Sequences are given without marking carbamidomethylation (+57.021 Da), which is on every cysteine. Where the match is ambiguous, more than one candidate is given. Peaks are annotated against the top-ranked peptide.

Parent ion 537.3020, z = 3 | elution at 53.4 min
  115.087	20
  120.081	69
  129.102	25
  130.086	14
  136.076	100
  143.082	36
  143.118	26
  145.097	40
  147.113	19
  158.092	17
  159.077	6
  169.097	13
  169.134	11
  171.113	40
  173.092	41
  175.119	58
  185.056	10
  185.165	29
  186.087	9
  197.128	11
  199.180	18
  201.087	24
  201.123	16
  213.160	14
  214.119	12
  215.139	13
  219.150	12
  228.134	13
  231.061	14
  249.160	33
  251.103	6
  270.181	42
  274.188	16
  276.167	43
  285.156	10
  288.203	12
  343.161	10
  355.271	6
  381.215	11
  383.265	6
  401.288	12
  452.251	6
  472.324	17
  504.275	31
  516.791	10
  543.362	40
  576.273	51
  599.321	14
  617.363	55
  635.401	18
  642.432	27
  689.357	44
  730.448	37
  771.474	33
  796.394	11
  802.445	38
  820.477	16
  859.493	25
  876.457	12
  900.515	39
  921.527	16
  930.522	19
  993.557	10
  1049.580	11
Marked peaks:
y1: 175.119
y2: 288.203
y3: 401.288
y5: 635.401
y7: 820.477
y8: 921.527
y9: 1049.580
b6: 689.357
y1-17: 158.092
y9-17^2: 516.791
a2: 249.160
internal NAV: 285.156
Y immonium: 136.076
Best candidate: YLNAVQTNAPHLLR (confidence 0.99)
Formula: C72H116N22O20
Theoretical neutral mass: 1608.8736 Da
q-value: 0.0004
From protein: PCI domain-containing protein (PANT1444_LOCUS16650, A0A7S0HRL9)
Position in protein: 64-77
Taxon: Phaeocystis antarctica
Order not shown by the fragments: Y1-V5, N8-A9, P10-H11

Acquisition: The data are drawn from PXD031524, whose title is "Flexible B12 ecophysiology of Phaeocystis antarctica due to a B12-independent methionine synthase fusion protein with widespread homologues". The sample analysed here came from Phaeocystis antarctica. The protein sample was treated with trypsin for digestion. The spectra were recorded on Q Exactive.